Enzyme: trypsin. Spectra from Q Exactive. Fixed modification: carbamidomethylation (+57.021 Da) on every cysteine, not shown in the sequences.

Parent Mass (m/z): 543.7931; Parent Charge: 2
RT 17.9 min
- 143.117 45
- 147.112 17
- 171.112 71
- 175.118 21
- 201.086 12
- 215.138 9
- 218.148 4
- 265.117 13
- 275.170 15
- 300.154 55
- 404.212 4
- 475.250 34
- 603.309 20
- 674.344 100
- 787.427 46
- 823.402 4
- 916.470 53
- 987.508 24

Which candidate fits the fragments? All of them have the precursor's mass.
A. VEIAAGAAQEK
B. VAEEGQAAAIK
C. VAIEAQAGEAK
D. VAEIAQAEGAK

D, peptide VAEIAQAEGAK. Counting the matched b and y ions gives 6 for A, 6 for B, 9 for C and 12 for D.

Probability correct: 0.99
Labelled peaks: 143.117 a2 | 147.112 y1 | 171.112 b2 | 201.086 int. AE | 218.148 y2 | 275.170 y3 | 300.154 b3 | 404.212 y4 | 475.250 y5 | 603.309 y6 | 674.344 y7 | 787.427 y8 | 916.470 y9 | 987.508 y10